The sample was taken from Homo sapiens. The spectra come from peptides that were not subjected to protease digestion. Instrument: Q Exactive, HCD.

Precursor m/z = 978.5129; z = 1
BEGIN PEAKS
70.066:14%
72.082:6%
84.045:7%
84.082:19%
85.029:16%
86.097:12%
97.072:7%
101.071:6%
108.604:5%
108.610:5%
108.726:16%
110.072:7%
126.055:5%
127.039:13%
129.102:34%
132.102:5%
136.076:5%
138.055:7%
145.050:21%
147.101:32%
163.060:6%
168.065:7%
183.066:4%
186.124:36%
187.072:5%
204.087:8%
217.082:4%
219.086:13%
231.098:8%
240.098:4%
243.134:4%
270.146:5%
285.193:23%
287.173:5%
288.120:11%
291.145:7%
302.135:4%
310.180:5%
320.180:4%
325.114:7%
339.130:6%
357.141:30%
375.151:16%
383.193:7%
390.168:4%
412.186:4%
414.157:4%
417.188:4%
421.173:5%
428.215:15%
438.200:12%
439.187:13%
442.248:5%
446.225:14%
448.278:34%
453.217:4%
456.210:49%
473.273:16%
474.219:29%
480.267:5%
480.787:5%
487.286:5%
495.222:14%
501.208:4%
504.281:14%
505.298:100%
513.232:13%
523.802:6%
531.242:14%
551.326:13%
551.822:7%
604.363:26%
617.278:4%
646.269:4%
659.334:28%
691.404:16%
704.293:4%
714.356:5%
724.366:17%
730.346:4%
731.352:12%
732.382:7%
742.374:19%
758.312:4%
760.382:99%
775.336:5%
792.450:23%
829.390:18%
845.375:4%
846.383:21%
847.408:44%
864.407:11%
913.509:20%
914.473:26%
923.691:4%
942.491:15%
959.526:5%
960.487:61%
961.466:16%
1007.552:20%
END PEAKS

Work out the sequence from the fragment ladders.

Precursor m/z 978.5129 at 1+ works out to 977.506 Da neutral mass.

The y ladder begins at 19.018 (water plus a proton) and is read from the C-terminus:
y1 132.102: +113.084 = L/I
y3 320.180: +188.078 = a gap that fits G + M, or S + T (order open)
y4 448.278: +128.098 = K
y5 505.298: +57.020 = G
y6 604.363: +99.065 = V
y7 691.404: +87.041 = S
y8 792.450: +101.046 = T
How far from the last y ion to MH+? 186.06 = a gap that fits W, or A + D, or E + G (order open)

In the b series, reading runs from the N-terminus and begins at a proton (1.007):
b? 187.072: +186.065 = a gap that fits W, or A + D, or E + G (order open)
b? 288.120: +101.048 = T
b? 375.151: +87.031 = S
b? 474.219: +99.068 = V
b? 531.242: +57.023 = G
b? 659.334: +128.092 = K
b? 760.382: +101.048 = T
b? 847.408: +87.026 = S
From the last b ion to the whole peptide (MH+, less water): 113.09 = L/I

That gives {186.065}TSVGKTSL; these steps do not settle the rest. Read L as L or I.

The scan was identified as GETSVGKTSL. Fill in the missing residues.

186.065 = GE (calculated 186.064)
Its calculated mass is 977.503 Da, and the precursor gives 977.506.

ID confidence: confident
Assignments:
- y1, 132.102
- y3, 320.180
- y4, 448.278
- y5, 505.298
- y6, 604.363
- y7, 691.404
- y8, 792.450
- b2, 187.072
- b3, 288.120
- b4, 375.151
- b5, 474.219
- b6, 531.242
- b7, 659.334
- b8, 760.382
- b9, 847.408
- y5-H2O, 487.286
- b5-H2O, 456.210
- b6-H2O, 513.232
- b8-H2O, 742.374
- a5, 446.225
- p-H2O, 960.487
- internal GK, 186.124
- internal ET, 231.098
- internal VGK, 285.193
- internal GKT, 287.173
- V immonium, 72.082
- E-H2O immonium, 84.045
- K-NH3 immonium, 84.082
- L/I immonium, 86.097